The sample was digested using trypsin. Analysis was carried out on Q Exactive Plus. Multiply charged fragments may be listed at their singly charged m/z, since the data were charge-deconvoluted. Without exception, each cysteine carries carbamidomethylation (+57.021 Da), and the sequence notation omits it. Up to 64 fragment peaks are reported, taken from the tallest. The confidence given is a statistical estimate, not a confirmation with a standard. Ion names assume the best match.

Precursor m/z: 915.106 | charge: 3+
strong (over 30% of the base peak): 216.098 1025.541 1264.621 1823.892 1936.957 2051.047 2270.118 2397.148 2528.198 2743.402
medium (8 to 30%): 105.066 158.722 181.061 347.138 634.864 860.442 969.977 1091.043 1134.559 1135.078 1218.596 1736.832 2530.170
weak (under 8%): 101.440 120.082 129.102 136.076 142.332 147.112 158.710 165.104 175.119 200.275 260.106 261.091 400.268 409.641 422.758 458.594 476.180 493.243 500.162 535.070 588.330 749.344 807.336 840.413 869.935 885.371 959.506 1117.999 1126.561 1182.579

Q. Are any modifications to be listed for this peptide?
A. Negative.

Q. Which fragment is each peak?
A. 175.12 -> y1 +R; 400.27 -> y3 +PK; 588.33 -> y5 +GM; 860.44 -> y8 +GSQ; 959.51 -> y9 +V; 1218.60 -> y11 +CV; 840.41 -> y15²⁺; 1736.83 -> y16 +G; 1823.89 -> y17 +S; 1936.96 -> y18 +I; 1025.54 -> y19²⁺ +L; 1091.04 -> y20²⁺ +M; 1134.56 -> y21²⁺ +S; 2397.15 -> y22 +E; 2528.20 -> y23 +M; 1264.62 -> y23²⁺; 216.10 -> b2 +SQ; 347.14 -> b3 +M; 476.18 -> b4 +E; 807.34 -> b7 +SML; 260.11 -> int QM; 261.09 -> int ME; 136.08 -> immonium Y

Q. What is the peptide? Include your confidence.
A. SQMESMLISGYALNCVVGSQGMPKR 99%